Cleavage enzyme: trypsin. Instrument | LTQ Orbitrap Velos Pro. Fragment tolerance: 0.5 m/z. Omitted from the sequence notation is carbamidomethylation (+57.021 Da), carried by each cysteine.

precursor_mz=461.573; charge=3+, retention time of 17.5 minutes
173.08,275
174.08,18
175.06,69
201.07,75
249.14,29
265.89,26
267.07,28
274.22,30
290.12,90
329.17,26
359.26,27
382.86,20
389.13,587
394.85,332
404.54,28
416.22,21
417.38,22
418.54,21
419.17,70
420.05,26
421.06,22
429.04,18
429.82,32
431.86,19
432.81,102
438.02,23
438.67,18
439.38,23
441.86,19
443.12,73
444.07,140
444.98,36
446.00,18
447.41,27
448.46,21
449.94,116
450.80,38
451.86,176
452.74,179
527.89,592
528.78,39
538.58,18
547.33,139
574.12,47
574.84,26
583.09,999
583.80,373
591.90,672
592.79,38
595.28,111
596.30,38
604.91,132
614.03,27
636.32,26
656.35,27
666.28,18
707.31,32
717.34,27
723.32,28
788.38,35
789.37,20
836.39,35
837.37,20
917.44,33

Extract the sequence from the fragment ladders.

In neutral form, the 3+ precursor at m/z 461.573 has a mass of 1381.697 Da.

y series from the C-terminal end, starting value H2O + H+ (19.018):
y1 175.06: +156.04 = R
y2 290.12: +115.06 = D
y3 419.17: +129.05 = E
y ion 717.34: +298.17 = a gap of unknown composition
y ion 788.38: +71.04 = A
y ion 917.44: +129.06 = E
What is left from the last y ion to MH+: 465.26 = a gap of unknown composition

The b series goes from the N-terminus, and its starting value is a proton (1.007):
b2 201.07: +200.06 = tentatively A + E, or L/I + S, or T + V, order unknown
b3 329.17: +128.10 = K/Q
b5 595.28: +266.11 = tentatively E + H, order unknown
b6 666.28: +71.00 = A
b7 723.32: +57.04 = G
b8 836.39: +113.07 = L/I

From b 329.17, y 917.44 and the neutral mass: 137.10 = H
From b 836.39, y 419.17 and the neutral mass: 128.15 = K/Q

That gives [gap 200.06](K/Q)HEAGL(K/Q)EDR; these steps do not settle the rest. L = Leu or Ile.

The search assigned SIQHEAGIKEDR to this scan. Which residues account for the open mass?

200.06 = SI (calculated 200.116)
Whole peptide: calculated 1381.695 Da, measured 1381.697.

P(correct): 99%
What each peak is:
- 173.08: a2
- 175.06: y1
- 201.07: b2
- 290.12: y2
- 329.17: b3
- 359.26: y6(2+)
- 394.85: y7(2+)
- 419.17: y3
- 420.05: y3 M+1
- 432.81: y11(3+)
- 527.89: y9(2+)
- 547.33: y4 or b10(2+)
- 591.90: y10(2+)
- 595.28: b5
- 596.30: b5 M+1
- 604.91: b11(2+)
- 666.28: b6
- 717.34: y6
- 723.32: b7
- 788.38: y7
- 789.37: y7 M+1
- 836.39: b8
- 837.37: b8 M+1
- 917.44: y8